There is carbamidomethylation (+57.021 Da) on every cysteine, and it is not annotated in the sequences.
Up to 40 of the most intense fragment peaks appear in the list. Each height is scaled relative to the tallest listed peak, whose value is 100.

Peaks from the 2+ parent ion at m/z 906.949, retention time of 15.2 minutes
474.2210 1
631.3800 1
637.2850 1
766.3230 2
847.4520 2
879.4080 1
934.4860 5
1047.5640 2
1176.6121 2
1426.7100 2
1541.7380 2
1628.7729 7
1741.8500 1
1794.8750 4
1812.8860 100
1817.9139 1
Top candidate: ALSDSYELSTDLQDKK 0.99
Modifications: none; Molecular formula: C77H125N19O31; Theoretical neutral mass: 1811.8789 Da; Bond coverage: 10 of 15; Taxon: Mus musculus; Neutral mass: 1811.883 Da
Peak assignments: {"y5": 631.3800, "y7": 847.4520, "y8": 934.4860, "y9": 1047.5640, "y10": 1176.6121, "y12": 1426.7100, "y13": 1541.7380, "y14": 1628.7729, "y15": 1741.8500, "b5": 474.2210, "b6": 637.2850, "b7": 766.3230, "b8": 879.4080, "precursor": 1812.8860}

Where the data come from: Derived from Mus musculus. Recorded for this sample: extract: BONCAT-labelled protein enrichment (DBCO beads). The proteins had been digested by trypsin. What were the spectra measured on? timsTOF Pro.